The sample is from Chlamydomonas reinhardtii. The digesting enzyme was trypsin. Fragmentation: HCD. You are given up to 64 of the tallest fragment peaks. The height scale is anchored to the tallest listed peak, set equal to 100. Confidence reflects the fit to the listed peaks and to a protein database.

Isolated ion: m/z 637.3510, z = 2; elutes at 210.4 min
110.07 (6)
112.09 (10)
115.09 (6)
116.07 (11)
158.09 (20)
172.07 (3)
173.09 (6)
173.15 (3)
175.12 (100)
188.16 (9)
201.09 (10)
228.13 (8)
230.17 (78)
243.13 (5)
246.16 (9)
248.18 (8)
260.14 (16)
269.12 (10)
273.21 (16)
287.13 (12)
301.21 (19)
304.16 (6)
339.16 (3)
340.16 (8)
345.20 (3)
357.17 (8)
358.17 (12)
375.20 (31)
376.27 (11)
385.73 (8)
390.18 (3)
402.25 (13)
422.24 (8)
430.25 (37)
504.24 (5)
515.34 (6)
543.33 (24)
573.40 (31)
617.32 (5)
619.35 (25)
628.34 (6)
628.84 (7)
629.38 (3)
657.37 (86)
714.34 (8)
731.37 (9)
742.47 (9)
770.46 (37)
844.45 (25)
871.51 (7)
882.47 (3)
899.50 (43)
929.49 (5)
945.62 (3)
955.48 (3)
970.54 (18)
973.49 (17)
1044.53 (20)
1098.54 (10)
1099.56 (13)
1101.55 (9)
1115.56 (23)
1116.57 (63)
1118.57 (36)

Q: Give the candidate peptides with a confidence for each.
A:
1. (+229.16)-AELNLEAER, probability 0.99

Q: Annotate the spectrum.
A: y1 +R at 175.12, y2 +E at 304.16, y3 +A at 375.20, y4 +E at 504.24, y5 +L at 617.32, y6 +N at 731.37, y7 +L at 844.45, y8 +E at 973.49, b1 +(+229.16)-A at 301.21, b2 +E at 430.25, b3 +L at 543.33, b4 +N at 657.37, b5 +L at 770.46, b6 +E at 899.50, b7 +A at 970.54, y1-NH3 at 158.09, y2-NH3 at 287.13, y3-NH3 at 358.17, y6-NH3 at 714.34, y8-H2O at 955.48, b6-NH3 at 882.47, a1 at 273.21, a2 at 402.25, a3 at 515.34, a4 at 629.38, a5 at 742.47, a6 at 871.51, parent-H2O^2+ at 628.34, parent-NH3^2+ at 628.84, EA-CO internal at 173.09, EA internal at 201.09, LN internal at 228.13, EL internal at 243.13, ELN-H2O internal at 339.16, ELN internal at 357.17, imm R-NH3 at 112.09, whole tag at 230.17

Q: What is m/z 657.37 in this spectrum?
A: m/z 657.37 corresponds to b4, i.e. the first 4 residues (AELN), charge 1+.

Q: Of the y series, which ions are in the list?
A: y1, y2, y3, y4, y5, y6, y7 and y8.

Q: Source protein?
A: Spermatogenesis-associated protein 17 (CHLRE_11g482300v5, A0A2K3D8V0), residues 134 to 142.